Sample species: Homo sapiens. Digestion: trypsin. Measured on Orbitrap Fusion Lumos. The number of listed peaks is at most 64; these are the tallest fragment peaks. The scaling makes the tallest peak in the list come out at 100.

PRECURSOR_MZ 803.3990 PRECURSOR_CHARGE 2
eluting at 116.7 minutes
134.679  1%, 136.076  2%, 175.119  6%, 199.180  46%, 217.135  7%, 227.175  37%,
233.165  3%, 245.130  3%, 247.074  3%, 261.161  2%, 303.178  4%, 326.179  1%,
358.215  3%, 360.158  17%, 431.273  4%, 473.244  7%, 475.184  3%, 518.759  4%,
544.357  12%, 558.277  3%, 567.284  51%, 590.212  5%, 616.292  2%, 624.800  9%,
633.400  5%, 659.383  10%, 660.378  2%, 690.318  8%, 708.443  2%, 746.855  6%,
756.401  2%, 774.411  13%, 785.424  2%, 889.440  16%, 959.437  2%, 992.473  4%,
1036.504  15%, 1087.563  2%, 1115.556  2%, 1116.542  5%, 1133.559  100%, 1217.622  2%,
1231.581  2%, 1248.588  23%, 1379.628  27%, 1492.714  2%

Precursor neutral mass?
1604.783 Da; that is (m/z − 1.00728) times 2.

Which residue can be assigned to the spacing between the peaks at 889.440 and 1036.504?
Gap 147.064: phenylalanine (F), residue mass 147.068.

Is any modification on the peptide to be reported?
No, nothing to report.

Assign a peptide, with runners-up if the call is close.
ILMDPFDDDLKQR
Assignment confidence: 0.99
Other candidates: none

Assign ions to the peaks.
1133.559 (y9), 567.284 (y9++), 199.180 (a2), 227.175 (b2), 1379.628 (y11), 1248.588 (y10), 360.158 (internal LMD), 889.440 (y7), 1036.504 (y8), 774.411 (y6), 544.357 (y4), 659.383 (y5), 624.800 (y10++), 690.318 (y11++), 473.244 (b4), 217.135 (internal PF-CO), 746.855 (y12++), 175.119 (y1), 1116.542 (y9-NH3), 590.212 (internal PFDDD), 431.273 (y3), 518.759 (y8++), 303.178 (y2), 558.277 (y9-H2O++), 247.074 (internal MD), 475.184 (internal DPFD), 245.130 (internal PF), 358.215 (b3), 1115.556 (y9-H2O), 1492.714 (y12), 756.401 (y6-H2O)

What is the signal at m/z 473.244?
The ion b4 gives the peak at m/z 473.244; it corresponds to the first 4 residues (ILMD), charge 1+.

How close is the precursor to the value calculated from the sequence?
The calculated m/z comes out at 803.4007, for an error of -2.1 ppm.

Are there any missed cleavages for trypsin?
1, C-terminal to K11.

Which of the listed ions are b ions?
b2, b3 and b4.